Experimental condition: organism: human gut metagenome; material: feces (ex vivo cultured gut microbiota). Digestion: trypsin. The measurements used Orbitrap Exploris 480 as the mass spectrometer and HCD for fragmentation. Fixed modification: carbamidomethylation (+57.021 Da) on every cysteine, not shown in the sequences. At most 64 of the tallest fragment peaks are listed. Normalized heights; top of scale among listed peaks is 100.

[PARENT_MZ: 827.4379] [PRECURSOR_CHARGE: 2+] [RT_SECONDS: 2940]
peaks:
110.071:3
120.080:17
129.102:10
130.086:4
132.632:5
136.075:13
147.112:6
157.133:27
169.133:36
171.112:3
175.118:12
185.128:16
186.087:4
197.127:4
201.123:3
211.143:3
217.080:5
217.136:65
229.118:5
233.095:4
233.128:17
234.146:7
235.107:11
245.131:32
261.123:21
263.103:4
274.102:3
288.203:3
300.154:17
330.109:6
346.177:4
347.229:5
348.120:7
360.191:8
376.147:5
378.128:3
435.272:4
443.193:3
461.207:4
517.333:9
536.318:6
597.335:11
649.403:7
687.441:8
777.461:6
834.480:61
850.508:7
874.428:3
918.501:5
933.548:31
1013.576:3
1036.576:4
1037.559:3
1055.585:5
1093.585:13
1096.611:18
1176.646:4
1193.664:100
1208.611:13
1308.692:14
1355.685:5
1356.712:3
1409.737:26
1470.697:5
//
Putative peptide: IMTDPYVGQLTFLR
Chance of being right: 0.80
Runners-up: LMTDPYVGQLTFIR 0.15
Observed mass: 1652.861 Da
Ions assigned, taking the likeliest candidate: 1193.664 y10, 217.136 a2, 834.480 y7, 245.131 b2, 933.548 y8, 1409.737 y12, 261.123 int. PY, 1096.611 y9, 233.128 int. PY-CO, 120.080 Imm-F, 1308.692 y11, 136.075 Imm-Y, 175.118 y1, 597.335 y10²⁺, 360.191 int. PYV, 348.120 int. MTD, 649.403 y5, 777.461 y6, 536.318 y4, 330.109 int. MTD-H2O, 376.147 int. DPY, 217.080 int. TD, 1176.646 y10-NH3, 346.177 b3, 186.087 int. GQ, 461.207 b4, 435.272 y3, 233.095 int. MT, 443.193 b4-H2O, 288.203 y2
Probably co-isolated: ALDFDGGEYGLGILSK (2+, m/z 827.92): 147.112 y1, 185.128 b2, 234.146 y2, 300.154 b3, 347.229 y3, 517.333 y5, 687.441 y7, 1093.585 y11, 1208.611 y12, 1355.685 y13, 1470.697 y14